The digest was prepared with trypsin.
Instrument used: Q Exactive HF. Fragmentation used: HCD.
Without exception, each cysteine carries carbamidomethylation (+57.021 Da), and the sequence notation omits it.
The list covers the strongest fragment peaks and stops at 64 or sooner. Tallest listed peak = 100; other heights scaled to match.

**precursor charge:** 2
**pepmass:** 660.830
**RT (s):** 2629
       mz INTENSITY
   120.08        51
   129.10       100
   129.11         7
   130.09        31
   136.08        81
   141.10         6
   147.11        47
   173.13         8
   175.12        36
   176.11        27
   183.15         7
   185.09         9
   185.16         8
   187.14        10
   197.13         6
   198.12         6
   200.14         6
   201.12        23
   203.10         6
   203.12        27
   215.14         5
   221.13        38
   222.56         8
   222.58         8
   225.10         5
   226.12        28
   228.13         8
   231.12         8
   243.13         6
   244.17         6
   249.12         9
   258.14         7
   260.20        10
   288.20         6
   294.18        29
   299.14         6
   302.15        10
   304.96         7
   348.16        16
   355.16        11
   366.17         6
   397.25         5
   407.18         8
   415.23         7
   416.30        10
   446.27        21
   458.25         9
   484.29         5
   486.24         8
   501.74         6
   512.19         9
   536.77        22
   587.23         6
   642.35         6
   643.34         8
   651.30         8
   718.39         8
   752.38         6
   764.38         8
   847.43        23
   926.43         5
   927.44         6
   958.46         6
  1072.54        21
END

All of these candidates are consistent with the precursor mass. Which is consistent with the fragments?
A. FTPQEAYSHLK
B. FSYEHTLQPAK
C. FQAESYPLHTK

Answer: A
Looking at matched b and y ions, we get 9 for A, 1 for B and 1 for C.

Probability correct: 99%
Matched peaks: 120.08 imm(F) | 129.10 y1-H2O | 130.09 y1-NH3 | 136.08 imm(Y) | 147.11 y1 | 221.13 a2 | 231.12 b2-H2O | 249.12 b2 | 260.20 y2 | 355.16 internal-PQE | 397.25 y3 | 484.29 y4 | 536.77 y9^2 | 718.39 y6 | 847.43 y7 | 958.46 y8-NH3 | 1072.54 y9